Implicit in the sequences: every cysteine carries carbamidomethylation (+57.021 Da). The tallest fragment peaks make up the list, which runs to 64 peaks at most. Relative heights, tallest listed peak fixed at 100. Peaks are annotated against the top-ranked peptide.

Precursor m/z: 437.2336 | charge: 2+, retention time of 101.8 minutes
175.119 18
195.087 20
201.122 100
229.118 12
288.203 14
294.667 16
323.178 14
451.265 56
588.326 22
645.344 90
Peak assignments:
  175.119 y1+
  195.087 internal-GH
  201.122 a2+
  229.118 b2+
  288.203 y2+
  294.667 y4++
  323.178 y5++
  451.265 y3+
  588.326 y4+
  645.344 y5+
Sequences that fit: {"DLGHYLR": 0.99}
Bond coverage: 5 of 6
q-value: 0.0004

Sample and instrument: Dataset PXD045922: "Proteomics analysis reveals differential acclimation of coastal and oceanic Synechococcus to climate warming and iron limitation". Recorded for this sample: organism: Synechococcus sp; material: cells; medium: Aquil synthetic seawater. Digestion protease: trypsin. MS/MS acquired on Q Exactive.